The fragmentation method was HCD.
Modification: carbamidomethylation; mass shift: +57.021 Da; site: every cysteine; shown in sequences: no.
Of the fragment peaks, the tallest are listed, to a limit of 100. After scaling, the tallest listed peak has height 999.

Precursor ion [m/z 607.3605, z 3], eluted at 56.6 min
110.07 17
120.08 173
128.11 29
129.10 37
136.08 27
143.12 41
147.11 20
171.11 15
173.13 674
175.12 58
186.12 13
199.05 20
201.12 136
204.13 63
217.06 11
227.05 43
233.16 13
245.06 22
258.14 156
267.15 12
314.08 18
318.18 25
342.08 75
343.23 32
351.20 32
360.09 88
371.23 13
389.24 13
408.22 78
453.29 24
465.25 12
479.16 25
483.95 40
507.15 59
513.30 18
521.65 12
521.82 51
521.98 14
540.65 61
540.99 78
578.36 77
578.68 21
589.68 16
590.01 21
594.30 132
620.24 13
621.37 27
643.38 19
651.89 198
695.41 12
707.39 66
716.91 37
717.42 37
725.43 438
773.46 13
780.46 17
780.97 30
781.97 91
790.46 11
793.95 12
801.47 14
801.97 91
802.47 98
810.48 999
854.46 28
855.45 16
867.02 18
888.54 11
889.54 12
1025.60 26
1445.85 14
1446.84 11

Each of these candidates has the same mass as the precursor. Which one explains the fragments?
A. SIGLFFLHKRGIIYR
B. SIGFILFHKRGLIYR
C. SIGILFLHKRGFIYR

SIGLFFLHKRGIIYR, labeled A. The b and y ion matches total 14 for A, 11 for B and 8 for C.

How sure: secure
Ion assignments:
| m/z | ion |
|---|---|
| 175.12 | y1 +R |
| 621.37 | y5 |
| 389.24 | y6²⁺ +R |
| 453.29 | y7²⁺ +K |
| 521.82 | y8²⁺ +H |
| 578.36 | y9²⁺ +L |
| 651.89 | y10²⁺ +F |
| 725.43 | y11²⁺ +F |
| 781.97 | y12²⁺ +L |
| 521.65 | y12³⁺ |
| 810.48 | y13²⁺ +G |
| 540.65 | y13³⁺ |
| 867.02 | y14²⁺ +I |
| 201.12 | b2 +SI |
| 258.14 | b3 +G |
| 371.23 | b4 +L |
| 888.54 | y7-NH3 |
| 643.38 | y10-NH3²⁺ |
| 716.91 | y11-NH3²⁺ |
| 773.46 | y12-NH3²⁺ |
| 801.97 | y13-NH3²⁺ |
| 1025.60 | b9-H2O |
| 513.30 | b9-H2O²⁺ |
| 173.13 | a2 |
| 343.23 | a4 |
| 143.12 | IG-CO internal |
| 171.11 | IG internal |
| 318.18 | GLF internal |
| 408.22 | LFF internal |
| 110.07 | immonium H |
| 120.08 | immonium F |
| 136.08 | immonium Y |
| 521.98 | y12³⁺ M+1 |
| 540.99 | y13³⁺ M+1 |
| 717.42 | y11-NH3²⁺ M+1 |
| 802.47 | y13-NH3²⁺ M+1 |
| 889.54 | y7-NH3 M+1 |